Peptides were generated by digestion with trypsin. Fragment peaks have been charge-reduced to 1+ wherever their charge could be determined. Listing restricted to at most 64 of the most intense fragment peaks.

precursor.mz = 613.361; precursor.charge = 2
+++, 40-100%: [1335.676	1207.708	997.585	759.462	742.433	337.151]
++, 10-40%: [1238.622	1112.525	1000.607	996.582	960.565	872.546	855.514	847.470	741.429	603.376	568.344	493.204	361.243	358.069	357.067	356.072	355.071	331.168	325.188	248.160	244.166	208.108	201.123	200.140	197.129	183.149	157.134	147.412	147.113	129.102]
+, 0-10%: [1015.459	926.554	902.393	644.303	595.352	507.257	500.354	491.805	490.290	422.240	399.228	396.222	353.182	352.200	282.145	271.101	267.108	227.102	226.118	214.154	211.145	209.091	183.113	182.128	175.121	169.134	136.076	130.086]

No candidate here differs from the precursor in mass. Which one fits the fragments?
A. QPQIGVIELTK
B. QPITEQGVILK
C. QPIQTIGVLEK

The answer is A.

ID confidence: 99%
Labelled peaks: y1-H2O+ at 129.102, y1-NH3+ at 130.086, y1+ at 147.113, b2-H2O+ at 208.108, b2-NH3+ at 209.091, b2+ at 226.118, y2+ at 248.160, b3-NH3+ at 337.151, y3+ at 361.243, internal-PQIG at 396.222, y4+ at 490.290, y9-H2O++ at 491.805, b5-NH3+ at 507.257, y5+ at 603.376, y7-NH3+ at 742.433, y7+ at 759.462, b8-H2O+ at 847.470, y8-NH3+ at 855.514, y8+ at 872.546, y9+ at 1000.607